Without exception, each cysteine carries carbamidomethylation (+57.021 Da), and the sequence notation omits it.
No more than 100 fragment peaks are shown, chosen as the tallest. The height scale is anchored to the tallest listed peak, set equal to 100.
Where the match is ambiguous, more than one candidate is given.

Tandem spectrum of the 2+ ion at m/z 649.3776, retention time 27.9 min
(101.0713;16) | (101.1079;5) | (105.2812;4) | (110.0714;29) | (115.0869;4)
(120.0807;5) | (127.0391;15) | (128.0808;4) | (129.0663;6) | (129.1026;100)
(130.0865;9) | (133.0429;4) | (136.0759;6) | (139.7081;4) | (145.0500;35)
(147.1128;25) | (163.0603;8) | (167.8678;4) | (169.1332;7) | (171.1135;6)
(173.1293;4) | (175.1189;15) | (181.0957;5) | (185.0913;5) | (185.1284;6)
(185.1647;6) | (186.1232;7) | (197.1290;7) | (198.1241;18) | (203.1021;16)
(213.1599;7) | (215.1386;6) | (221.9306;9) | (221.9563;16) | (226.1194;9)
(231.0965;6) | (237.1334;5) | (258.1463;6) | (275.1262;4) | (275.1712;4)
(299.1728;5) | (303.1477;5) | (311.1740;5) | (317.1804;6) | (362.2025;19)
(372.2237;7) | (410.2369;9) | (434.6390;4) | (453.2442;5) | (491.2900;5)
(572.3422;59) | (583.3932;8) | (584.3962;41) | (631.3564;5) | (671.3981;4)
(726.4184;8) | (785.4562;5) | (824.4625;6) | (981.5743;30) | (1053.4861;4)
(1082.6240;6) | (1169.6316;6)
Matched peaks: 147.11 y1; 275.17 y2; 362.20 y3; 572.34 y5; 671.40 y6; 785.46 y7; 981.57 y9; 491.29 y9^2; 1082.62 y10; 1169.63 y11; 317.18 b3; 726.42 b7; 129.10 y1-H2O; 130.09 y1-NH3; 258.15 y2-NH3; 198.12 b2-H2O; 299.17 b3-H2O; 101.11 a1; 311.17 internal PVN; 410.24 internal PVNV; 101.07 immonium Q
Peptide matches: {"KSTPVNVPISQK": "high"}
Modified residues: none; Calculated mass: 1296.7402 Da; Bonds covered: 9 of 11; From protein: Programmed cell death 6-interacting protein (PDCD6IP, Q8WUM4); Position in protein: 339-350; Species: Homo sapiens; Precursor neutral mass: 1296.741 Da; Residues the ladder does not order: P4-V5, P8-I9

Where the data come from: Sample organism: Homo sapiens. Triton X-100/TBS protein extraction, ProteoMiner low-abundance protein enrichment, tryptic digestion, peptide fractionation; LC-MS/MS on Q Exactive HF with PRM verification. Experimental condition: material: liver tissue; method: LC-MS/MS, Q Exactive HF. Peptide fragmentation: HCD.